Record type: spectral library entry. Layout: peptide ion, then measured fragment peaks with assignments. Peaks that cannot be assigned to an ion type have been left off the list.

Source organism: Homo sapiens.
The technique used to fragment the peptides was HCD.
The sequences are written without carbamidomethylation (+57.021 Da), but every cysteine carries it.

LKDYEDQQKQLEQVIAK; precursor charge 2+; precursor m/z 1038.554
101.072	117 <imm. Q>
129.102	999 <y1-H2O>
130.087	49 <y1-NH3>
136.076	131 <imm. Y>
147.113	205 <y1>
200.139	44 <y2-H2O>
201.123	45 <y2-NH3>
218.149	465 <y2>
242.187	165 <b2>
331.233	549 <y3>
357.213	138 <b3>
371.193	57 <internal-QLE>
430.300	281 <y4>
558.363	209 <y5>
649.321	180 <b5>
687.406	136 <y6>
751.359	45 <b12-NH3^2>
759.878	53 <b12^2>
760.382	63 <b12^2 iso1>
764.347	273 <b6>
800.489	123 <y7>
823.906	262 <b13^2>
860.447	317 <y14^2>
864.436	55 <b14-H2O^2>
864.930	155 <b14-NH3^2>
873.436	443 <b14^2>
892.408	209 <b7>
909.442	135 <y15-NH3^2>
911.527	58 <y8-NH3>
917.961	358 <y15^2>
928.551	142 <y8>
929.975	373 <b15^2>
965.499	285 <b16^2>
1020.461	280 <b8>
1029.535	319 <precursor-H2O^2>
1030.043	512 <precursor-NH3^2>
1056.644	170 <y9>
1148.559	191 <b9>
1184.696	70 <y10>
1258.603	66 <b10-H2O>
1312.755	153 <y11>
1389.686	144 <b11>
1427.771	156 <y12>
1518.736	152 <b12>
1556.826	183 <y13>
1646.792	57 <b13>
1745.853	192 <b14>
1834.884	44 <y15>
Reliability: 99%

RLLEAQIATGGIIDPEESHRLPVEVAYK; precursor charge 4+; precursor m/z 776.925
110.071	80 <imm. H>
129.102	63 <y1-H2O>
130.086	40 <y1-NH3>
136.075	67 <imm. Y>
143.118	39 <internal-GI-CO>
147.113	54 <y1>
171.113	29 <internal-GI>
173.092	35 <internal-AT>
216.098	62 <internal-TGG>
229.118	32 <internal-ID>
242.149	78 <internal-QI>
292.180	69 <b5^2>
310.176	190 <y2>
329.182	57 <internal-TGGI>
356.211	123 <b6^2>
381.213	126 <y3>
412.750	75 <b7^2>
480.280	85 <y4>
504.300	47 <internal-HRLP>
512.319	223 <b4>
518.298	84 <b10-H2O^2>
546.807	95 <b11-H2O^2>
551.955	58 <y14^3>
552.288	73 <y14^3 iso1>
583.355	201 <b5>
609.318	41 <y5>
683.416	100 <a6>
711.414	999 <b6>
714.380	73 <y12^2>
796.505	179 <a7>
805.437	47 <y7>
818.420	41 <y14-H2O^2>
824.498	292 <b7>
827.432	770 <y14^2>
884.946	239 <y15^2>
895.536	214 <b8>
941.487	380 <y16^2>
996.572	44 <b9>
1026.527	72 <y18^2>
1055.054	189 <y19^2>
1105.576	204 <y20^2>
1110.623	232 <b11>
1141.092	129 <y21^2>
Reliability: 99%

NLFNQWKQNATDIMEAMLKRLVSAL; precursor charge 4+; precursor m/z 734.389
101.071	90 <imm. Q>
102.055	23 <imm. E>
104.053	65 <imm. M>
120.081	337 <imm. F>
131.081	18 <internal-SA-CO>
132.102	43 <y1>
159.076	49 <internal-SA>
159.091	63 <imm. W>
186.087	19 <internal-NA>
200.139	999 <a2>
203.139	27 <y2>
211.107	15 <b2-NH3>
217.136	18 <internal-IM-CO>
228.134	266 <b2>
243.109	77 <internal-NQ>
245.131	15 <internal-IM>
261.090	28 <internal-ME>
262.118	68 <internal-FN>
290.171	17 <y3>
315.181	36 <internal-WK>
332.127	27 <internal-MEA>
357.190	17 <b3-H2O>
358.172	17 <b3-NH3>
375.202	115 <b3>
390.176	81 <internal-FNQ>
429.185	26 <internal-NQW>
515.825	20 <y9^2>
551.344	60 <y10^2>
576.256	34 <internal-FNQW>
615.864	34 <y11^2>
658.423	85 <y6>
681.384	62 <y12^2>
711.392	32 <y19^3>
730.845	16 <b12^2>
737.926	58 <y13^2>
773.417	36 <y20^3>
786.364	16 <b6-NH3>
786.518	104 <y7>
795.442	64 <y14^2>
803.384	15 <b6>
844.400	22 <b14-NH3^2>
845.963	105 <y15^2>
854.113	74 <y22^3>
881.481	60 <y16^2>
899.603	91 <y8>
903.140	184 <y23^3>
938.502	102 <y17^2>
993.522	26 <y18-H2O^2>
994.021	85 <y18-NH3^2>
1002.533	80 <y18^2>
1030.643	89 <y9>
1066.583	91 <y19^2>
1101.683	84 <y10>
1159.621	57 <y20^2>
1230.720	79 <y11>
1361.765	52 <y12>
Reliability: 99%

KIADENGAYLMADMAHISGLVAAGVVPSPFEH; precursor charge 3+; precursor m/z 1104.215
110.072	261 <imm. H>
120.081	97 <imm. F>
136.076	999 <imm. Y>
156.077	179 <y1>
167.082	22 <internal-PS-H2O>
185.093	20 <internal-PS>
217.134	92 <internal-PF-CO>
223.156	26 <internal-HI-CO>
245.077	26 <internal-DE>
245.129	91 <internal-PF>
251.151	31 <internal-HI>
258.146	21 <internal-ISG>
267.109	95 <y2-H2O>
277.120	33 <internal-FE>
285.120	64 <y2>
295.214	17 <b3-H2O>
299.171	21 <internal-VAAG>
313.223	24 <b3>
314.153	23 <internal-SPF-H2O>
318.113	29 <internal-MAD>
332.161	18 <internal-SPF>
340.146	23 <internal-MAH>
374.172	174 <internal-PFE>
428.252	67 <b4>
429.214	28 <internal-PSPF>
432.190	35 <y3>
461.203	27 <internal-SPFE>
511.230	32 <y4-H2O>
529.242	416 <y4>
557.297	24 <b5>
558.258	139 <internal-PSPFE>
598.262	21 <y5-H2O>
616.272	49 <y5>
695.316	122 <y6-H2O>
713.328	562 <y6>
799.399	37 <b8>
812.395	134 <y7>
857.388	17 <b16-H2O^2>
866.398	73 <b16^2>
922.947	21 <b17^2>
923.441	27 <b17^2 iso1>
945.437	18 <b9-NH3>
957.945	19 <b18-NH3^2>
962.461	51 <b9>
968.488	77 <y9>
985.969	20 <b19-H2O^2>
994.969	24 <b19^2>
995.473	54 <b19^2 iso1>
1039.519	62 <y10>
1051.509	36 <b20^2>
1075.546	62 <b10>
1101.045	26 <b21^2>
1110.560	79 <y11>
1200.593	19 <b24^2>
1206.590	24 <b11>
1209.625	38 <y12>
1379.729	21 <y14>
1466.770	55 <y15>
1579.865	26 <y16>
1594.731	70 <b15>
Reliability: 99%